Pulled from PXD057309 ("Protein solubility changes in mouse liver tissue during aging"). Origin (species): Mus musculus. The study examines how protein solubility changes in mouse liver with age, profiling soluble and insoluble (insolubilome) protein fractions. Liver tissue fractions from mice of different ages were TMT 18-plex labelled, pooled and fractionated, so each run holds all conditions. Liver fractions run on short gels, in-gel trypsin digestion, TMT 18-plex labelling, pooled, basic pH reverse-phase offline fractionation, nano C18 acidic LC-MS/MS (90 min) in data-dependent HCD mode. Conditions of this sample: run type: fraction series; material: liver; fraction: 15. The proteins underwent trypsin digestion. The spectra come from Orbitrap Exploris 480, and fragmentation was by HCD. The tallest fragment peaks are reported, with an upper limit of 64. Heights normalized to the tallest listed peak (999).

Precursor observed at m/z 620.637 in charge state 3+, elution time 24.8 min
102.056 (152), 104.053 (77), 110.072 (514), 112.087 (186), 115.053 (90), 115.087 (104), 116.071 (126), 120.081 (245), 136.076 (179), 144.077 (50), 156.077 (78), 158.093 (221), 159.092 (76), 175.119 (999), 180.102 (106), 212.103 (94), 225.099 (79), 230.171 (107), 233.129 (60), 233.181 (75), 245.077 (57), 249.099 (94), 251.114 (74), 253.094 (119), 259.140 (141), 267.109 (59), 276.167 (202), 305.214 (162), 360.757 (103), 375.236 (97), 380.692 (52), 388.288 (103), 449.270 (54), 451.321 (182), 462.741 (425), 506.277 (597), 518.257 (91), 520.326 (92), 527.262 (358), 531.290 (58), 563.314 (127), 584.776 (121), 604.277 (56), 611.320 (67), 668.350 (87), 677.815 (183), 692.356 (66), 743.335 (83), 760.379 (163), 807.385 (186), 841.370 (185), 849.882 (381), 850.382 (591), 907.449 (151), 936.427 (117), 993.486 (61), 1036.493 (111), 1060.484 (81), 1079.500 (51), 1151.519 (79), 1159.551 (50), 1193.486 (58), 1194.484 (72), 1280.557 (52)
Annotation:
mz,ion
175.119,y1+
276.167,y2+
375.236,y3+
506.277,y4+
462.741,y7++
527.262,y8++
584.776,y9++
449.270,b2+
563.314,b3+
692.356,b4+
807.385,b5+
936.427,b6+
677.815,b9++
743.335,b10++
158.093,y1-NH3+
259.140,y2-NH3+
604.277,y5-NH3+
760.379,y6-NH3+
380.692,y6-NH3++
907.449,y7-NH3+
1036.493,y8-NH3+
518.257,y8-H2O++
1151.519,y9-NH3+
1280.557,y10-NH3+
245.077,int. ED
102.056,immonium E
104.053,immonium M
112.087,immonium R-NH3
120.081,immonium F
305.214,intact tag
Suggested sequence: [+304.2071]-SGNEDEFRDMVTR, secure
PTMs: a TMTpro tag on the N-terminus; Theoretical neutral mass: 1858.8804 Da; Cleavages seen: 9 of 12; Order not fixed by the main ion series: S1-G2, F7-D9